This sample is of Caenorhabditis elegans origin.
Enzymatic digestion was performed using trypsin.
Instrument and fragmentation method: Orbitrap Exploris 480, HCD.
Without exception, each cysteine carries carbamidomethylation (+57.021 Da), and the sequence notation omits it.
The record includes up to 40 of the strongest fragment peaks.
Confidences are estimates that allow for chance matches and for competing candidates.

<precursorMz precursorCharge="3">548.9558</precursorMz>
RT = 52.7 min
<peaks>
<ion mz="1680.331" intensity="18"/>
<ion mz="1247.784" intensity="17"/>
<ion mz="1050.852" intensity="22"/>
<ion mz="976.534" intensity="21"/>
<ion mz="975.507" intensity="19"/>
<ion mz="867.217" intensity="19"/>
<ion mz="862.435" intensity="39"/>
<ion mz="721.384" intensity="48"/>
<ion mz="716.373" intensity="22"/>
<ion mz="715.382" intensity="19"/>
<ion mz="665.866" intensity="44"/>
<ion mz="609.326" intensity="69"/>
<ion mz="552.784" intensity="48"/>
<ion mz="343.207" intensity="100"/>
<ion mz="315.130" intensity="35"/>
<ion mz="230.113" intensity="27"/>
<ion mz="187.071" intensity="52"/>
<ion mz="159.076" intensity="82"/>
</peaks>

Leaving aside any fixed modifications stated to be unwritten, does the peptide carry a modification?
None.

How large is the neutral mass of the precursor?
1643.846 Da, calculated as (m/z − 1.00728) × 3.

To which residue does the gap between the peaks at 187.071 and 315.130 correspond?
Gap: 128.059 | Match: glutamine (Q) | Residue mass: 128.059

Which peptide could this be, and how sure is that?
DAQLLELFEKDPAR
Match probability: 99%
Also possible: none

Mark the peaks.
159.076,a2+
187.071,b2+
315.130,b3+
343.207,y3+
552.784,y9++
609.326,y10++
665.866,y11++
721.384,y12-NH3++
862.435,y7+